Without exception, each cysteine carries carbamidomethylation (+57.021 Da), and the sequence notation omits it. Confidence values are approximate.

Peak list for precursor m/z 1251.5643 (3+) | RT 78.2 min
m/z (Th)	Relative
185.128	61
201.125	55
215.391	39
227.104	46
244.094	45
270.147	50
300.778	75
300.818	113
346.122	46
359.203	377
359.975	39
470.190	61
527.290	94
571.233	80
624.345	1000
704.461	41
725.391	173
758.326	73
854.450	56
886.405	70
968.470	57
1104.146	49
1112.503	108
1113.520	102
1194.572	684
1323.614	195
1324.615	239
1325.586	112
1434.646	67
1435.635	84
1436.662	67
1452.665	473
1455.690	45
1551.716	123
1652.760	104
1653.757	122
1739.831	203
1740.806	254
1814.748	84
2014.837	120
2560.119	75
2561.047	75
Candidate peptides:
1. LAEGEEEKPEPDGSSEESISTVEEPENETPPAPSR [confident, 99%]
Modifications: none | Precursor mass error: +0.1 ppm | Matched intensity: 77% | Backbone bonds with an ion: 17 of 34 | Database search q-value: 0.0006 | Source protein: Heterochromatin protein 1-binding protein 3 (Hp1bp3, Q6P747) | Residues: 57-91 | Precursor neutral mass: 3751.671 Da | Order not shown by the fragments: L1-A2, E3-E7, P9-E10, P11-D12, G13-I19, P25-E26, P31-A32, P33-R35
Matched peaks:
b(2): 185.13
internal-PE: 227.10
internal-EN: 244.09
internal-SEE: 346.12
y(3): 359.20
internal-EPEN: 470.19
y(5): 527.29
internal-PENET: 571.23
y(6): 624.35
y(7): 725.39
b(7): 758.33
y(8): 854.45
b(8): 886.41
y(9): 968.47
b(10): 1112.50
y(11): 1194.57
y(12): 1323.61
b(12): 1324.62
y(13)-H2O: 1434.65
y(13)-NH3: 1435.64
y(13): 1452.67
y(14): 1551.72
y(15): 1652.76
y(15) 13C: 1653.76
y(16): 1739.83

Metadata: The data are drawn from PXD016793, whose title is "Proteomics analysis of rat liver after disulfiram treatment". Source organism: Rattus norvegicus. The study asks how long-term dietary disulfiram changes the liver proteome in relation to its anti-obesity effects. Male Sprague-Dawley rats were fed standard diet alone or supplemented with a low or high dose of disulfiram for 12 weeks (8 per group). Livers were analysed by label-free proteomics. Sample conditions: strain: Sprague-Dawley; material: liver; treatment: none (standard diet alone); dose: 0 mg/kg body weight; medium: standard diet; time: 12 weeks. For digestion, trypsin was used. Instrument: Q Exactive, HCD.